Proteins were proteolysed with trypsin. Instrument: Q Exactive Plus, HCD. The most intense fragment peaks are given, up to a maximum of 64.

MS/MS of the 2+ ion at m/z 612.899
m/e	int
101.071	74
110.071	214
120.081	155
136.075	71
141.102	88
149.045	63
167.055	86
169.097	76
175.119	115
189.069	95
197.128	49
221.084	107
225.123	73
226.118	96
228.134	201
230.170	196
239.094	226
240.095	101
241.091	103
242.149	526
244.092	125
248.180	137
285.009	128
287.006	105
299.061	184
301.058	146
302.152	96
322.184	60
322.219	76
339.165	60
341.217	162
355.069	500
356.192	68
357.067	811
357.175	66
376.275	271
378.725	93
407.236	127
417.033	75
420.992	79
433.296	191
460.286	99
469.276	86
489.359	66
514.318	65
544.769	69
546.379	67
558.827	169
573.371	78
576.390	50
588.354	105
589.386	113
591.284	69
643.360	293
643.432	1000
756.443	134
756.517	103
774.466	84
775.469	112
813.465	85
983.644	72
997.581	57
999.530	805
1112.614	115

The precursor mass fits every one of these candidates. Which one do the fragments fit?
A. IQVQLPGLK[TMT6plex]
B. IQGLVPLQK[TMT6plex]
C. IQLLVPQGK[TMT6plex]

A. In terms of matched b and y ions, the counts are 10 for A, 3 for B and 4 for C.

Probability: 99%
Assigned peaks: 643.432 = y4+; 242.149 = b2+; 376.275 = y1+; 230.170 = tag ion; 341.217 = b3+; 756.517 = y5+; 469.276 = b4+; 322.219 = y4++; 101.071 = immonium Q; 225.123 = b2-NH3+; 983.644 = y7+; 356.192 = internal QVQ; 546.379 = y3+; 489.359 = y2+